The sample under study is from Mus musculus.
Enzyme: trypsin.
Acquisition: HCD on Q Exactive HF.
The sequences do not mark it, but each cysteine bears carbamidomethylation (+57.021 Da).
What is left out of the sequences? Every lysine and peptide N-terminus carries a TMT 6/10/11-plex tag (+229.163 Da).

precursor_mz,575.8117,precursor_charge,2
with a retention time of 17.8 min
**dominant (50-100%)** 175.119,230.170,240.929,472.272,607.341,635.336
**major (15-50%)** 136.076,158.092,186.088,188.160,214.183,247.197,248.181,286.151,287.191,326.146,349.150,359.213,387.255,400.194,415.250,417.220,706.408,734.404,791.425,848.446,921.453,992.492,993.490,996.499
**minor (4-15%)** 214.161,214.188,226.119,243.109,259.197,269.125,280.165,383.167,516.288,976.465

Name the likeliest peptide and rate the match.
GQGYVGGQR
Probability: 99%

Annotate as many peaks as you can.
175.119 y1+, 417.220 y4+, 516.288 y5+, 287.191 b1+, 415.250 b2+, 472.272 b3+, 635.336 b4+, 734.404 b5+, 791.425 b6+, 848.446 b7+, 158.092 y1-NH3+, 286.151 y2-NH3+, 400.194 y4-NH3+, 259.197 a1+, 387.255 a2+, 607.341 a4+, 706.408 a5+, 186.088 internal-QG, 243.109 internal-GGQ, 349.150 internal-QGY, 136.076 imm. Y, 230.170 tag ion

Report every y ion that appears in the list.
y1, y4 and y5.

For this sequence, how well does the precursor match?
Calculated m/z 575.8120 implies an error of -0.4 ppm.

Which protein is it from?
Heterogeneous nuclear ribonucleoprotein U-like protein 2 (Hnrnpul2, Q00PI9), residues 655 to 663 (not unique: other genes encoding it, 1).